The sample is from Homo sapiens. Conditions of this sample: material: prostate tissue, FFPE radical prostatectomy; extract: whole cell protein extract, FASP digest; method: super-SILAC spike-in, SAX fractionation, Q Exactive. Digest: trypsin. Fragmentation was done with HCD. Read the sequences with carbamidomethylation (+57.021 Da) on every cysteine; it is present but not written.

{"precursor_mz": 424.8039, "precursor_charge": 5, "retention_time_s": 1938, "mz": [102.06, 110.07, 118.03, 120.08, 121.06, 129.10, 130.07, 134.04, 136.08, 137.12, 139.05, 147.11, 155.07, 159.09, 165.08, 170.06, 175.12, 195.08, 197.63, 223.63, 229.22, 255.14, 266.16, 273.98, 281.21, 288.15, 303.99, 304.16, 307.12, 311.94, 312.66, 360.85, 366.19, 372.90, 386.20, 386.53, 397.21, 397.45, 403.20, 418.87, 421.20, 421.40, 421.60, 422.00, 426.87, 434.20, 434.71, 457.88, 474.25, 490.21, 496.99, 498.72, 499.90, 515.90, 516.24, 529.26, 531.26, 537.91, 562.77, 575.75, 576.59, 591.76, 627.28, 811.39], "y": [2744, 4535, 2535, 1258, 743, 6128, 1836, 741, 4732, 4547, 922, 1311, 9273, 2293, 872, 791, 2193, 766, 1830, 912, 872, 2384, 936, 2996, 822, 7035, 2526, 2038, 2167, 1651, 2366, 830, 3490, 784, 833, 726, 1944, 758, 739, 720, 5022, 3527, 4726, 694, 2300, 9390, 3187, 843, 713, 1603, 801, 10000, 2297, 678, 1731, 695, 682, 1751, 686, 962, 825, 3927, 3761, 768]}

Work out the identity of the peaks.
mz,ion
102.06,imm. E
110.07,imm. H
136.08,imm. Y
159.09,imm. W
175.12,y1
197.63,b3++
223.63,y3++
255.14,b4++
266.16,b2
288.15,y4++
312.66,b5++
421.20,prec-H2O^5
421.40,prec-NH3^5
421.60,prec-NH3^5 isotope
434.20,y6++
490.21,y7-NH3++
498.72,y7++
515.90,b12+++
537.91,y12+++
562.77,b9++
591.76,y8++
627.28,y9++

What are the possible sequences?
HKKDDDKAWEYEERDR [0.99]